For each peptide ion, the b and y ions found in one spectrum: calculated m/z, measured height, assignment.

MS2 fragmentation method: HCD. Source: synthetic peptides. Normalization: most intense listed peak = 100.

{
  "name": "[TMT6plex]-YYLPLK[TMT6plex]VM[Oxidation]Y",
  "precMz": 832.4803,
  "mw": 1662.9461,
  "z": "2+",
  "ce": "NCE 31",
  "mz": [329.117, 393.234, 498.293, 556.297, 618.891, 668.426, 669.381, 741.943, 766.434, 785.443, 879.518, 898.527, 995.580, 1108.664, 1236.776, 1271.727],
  "intensity": [3, 45, 5, 68, 57, 73, 100, 28, 4, 8, 14, 3, 64, 18, 4, 19],
  "ann": ["y2", "b1", "y6^2", "b2", "b6^2", "b7^2", "b3", "b8^2", "b4", "y4", "b5", "y5", "y6", "y7", "b6", "y8"]
}

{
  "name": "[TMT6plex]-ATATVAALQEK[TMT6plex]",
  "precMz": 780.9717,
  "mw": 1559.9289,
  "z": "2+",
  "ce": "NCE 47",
  "mz": [301.207, 376.276, 402.255, 473.292, 505.318, 574.340, 633.377, 673.408, 744.445, 746.461, 815.482, 817.498, 888.535, 928.567, 987.604],
  "intensity": [95, 51, 82, 78, 23, 100, 14, 46, 46, 9, 18, 7, 4, 2, 1],
  "ann": ["b1", "y1", "b2", "b3", "y2", "b4", "y3", "b5", "b6", "y4", "b7", "y5", "y6", "b8", "y7"]
}

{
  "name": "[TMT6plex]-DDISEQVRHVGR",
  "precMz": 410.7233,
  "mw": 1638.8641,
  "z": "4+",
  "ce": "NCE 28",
  "mz": [175.119, 232.140, 234.638, 284.503, 312.688, 327.518, 331.209, 345.197, 356.528, 362.222, 394.223, 426.252, 460.224, 468.268, 490.773, 534.289, 573.308, 586.809, 655.339, 660.340, 789.383],
  "intensity": [4, 2, 1, 2, 3, 1, 2, 5, 9, 10, 2, 27, 74, 3, 42, 100, 21, 2, 1, 5, 2],
  "ann": ["y1", "y2", "y4^2", "y7^3", "y5^2", "y8^3", "y3", "b1", "y9^3", "y6^2", "y10^3", "y7^2", "b2", "y4", "y8^2", "y9^2", "b3", "b8^2", "b9^2", "b4", "b5"]
}

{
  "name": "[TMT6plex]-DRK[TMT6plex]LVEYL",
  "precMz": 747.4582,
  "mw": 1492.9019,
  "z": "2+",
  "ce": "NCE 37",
  "mz": [132.102, 295.165, 345.197, 486.324, 501.298, 535.858, 575.363, 600.379, 681.911, 993.618, 1070.709, 1149.719, 1199.751],
  "intensity": [3, 8, 22, 20, 13, 27, 69, 100, 30, 9, 2, 8, 3],
  "ann": ["y1", "y2", "b1", "b4^2", "b2", "b5^2", "y7^2", "b6^2", "b7^2", "y6", "b5", "y7", "b6"]
}

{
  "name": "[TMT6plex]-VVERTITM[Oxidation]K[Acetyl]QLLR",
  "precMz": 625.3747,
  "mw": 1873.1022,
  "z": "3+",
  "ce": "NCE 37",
  "mz": [175.119, 288.203, 329.239, 357.229, 401.287, 407.753, 428.307, 464.295, 514.819, 529.346, 557.350, 588.336, 673.389, 699.451, 723.909, 737.418, 773.443, 793.961, 846.487, 850.503, 947.534, 1028.630],
  "intensity": [100, 12, 17, 24, 14, 6, 18, 6, 8, 19, 29, 10, 7, 27, 4, 28, 5, 9, 6, 7, 7, 4],
  "ann": ["y1", "y2", "b1", "b4^2", "y3", "b5^2", "b2", "b6^2", "b7^2", "y4", "b3", "b8^2", "b9^2", "y5", "y11^2", "b10^2", "y12^2", "b11^2", "y6", "b12^2", "y7", "b7"]
}

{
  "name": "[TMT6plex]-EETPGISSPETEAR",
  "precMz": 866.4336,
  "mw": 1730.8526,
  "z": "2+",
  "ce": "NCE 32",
  "mz": [175.119, 246.156, 359.213, 375.199, 476.246, 488.255, 572.286, 589.303, 605.289, 622.810, 702.342, 743.377, 789.374, 856.461, 876.406, 943.493, 989.490, 1030.525, 1046.511, 1143.564, 1244.612, 1256.621, 1357.668, 1373.654, 1486.711, 1557.748],
  "intensity": [35, 69, 46, 4, 32, 85, 4, 100, 1, 1, 18, 17, 12, 30, 25, 18, 4, 27, 9, 91, 29, 12, 3, 20, 13, 8],
  "ann": ["y1", "y2", "b1", "y3", "y4", "b2", "y11^2", "b3", "y5", "y12^2", "y6", "b5", "y7", "b6", "y8", "b7", "y9", "b8", "y10", "y11", "y12", "b10", "b11", "y13", "b12", "b13"]
}